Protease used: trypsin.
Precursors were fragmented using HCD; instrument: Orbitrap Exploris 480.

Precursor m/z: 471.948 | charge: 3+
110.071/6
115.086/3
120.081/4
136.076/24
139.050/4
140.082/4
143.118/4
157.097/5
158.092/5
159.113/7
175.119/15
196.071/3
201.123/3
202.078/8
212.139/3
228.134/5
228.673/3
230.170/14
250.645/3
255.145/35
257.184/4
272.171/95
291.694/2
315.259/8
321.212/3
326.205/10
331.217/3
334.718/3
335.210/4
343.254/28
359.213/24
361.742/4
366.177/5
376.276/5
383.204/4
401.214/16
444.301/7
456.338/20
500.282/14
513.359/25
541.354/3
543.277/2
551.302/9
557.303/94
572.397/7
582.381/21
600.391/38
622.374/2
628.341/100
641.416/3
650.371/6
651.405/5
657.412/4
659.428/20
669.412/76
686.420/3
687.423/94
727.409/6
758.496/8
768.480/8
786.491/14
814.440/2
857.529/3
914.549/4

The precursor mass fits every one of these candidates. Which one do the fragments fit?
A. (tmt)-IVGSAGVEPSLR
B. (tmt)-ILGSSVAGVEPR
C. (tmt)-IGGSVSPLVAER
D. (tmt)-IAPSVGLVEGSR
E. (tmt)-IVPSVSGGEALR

Candidate B. Matches (b and y ions) = 3 for A, 17 for B, 2 for C, 2 for D and 2 for E.

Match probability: 99%
Annotation: 175.119: y1 +R | 272.171: y2 +P | 401.214: y3 +E | 500.282: y4 +V | 250.645: y4^2 | 557.303: y5 +G | 628.341: y6 +A | 727.409: y7 +V | 814.440: y8 +S | 343.254: b1 +(tmt)-I | 456.338: b2 +L | 513.359: b3 +G | 600.391: b4 +S | 687.423: b5 +S | 786.491: b6 +V | 857.529: b7 +A | 914.549: b8 +G | 158.092: y1-17 | 255.145: y2-17 | 383.204: y3-18 | 582.381: b4-18 | 669.412: b5-18 | 768.480: b6-18 | 315.259: a1 | 572.397: a4 | 659.428: a5 | 758.496: a6 | 157.097: GV internal | 228.134: VAG internal | 230.170: whole tag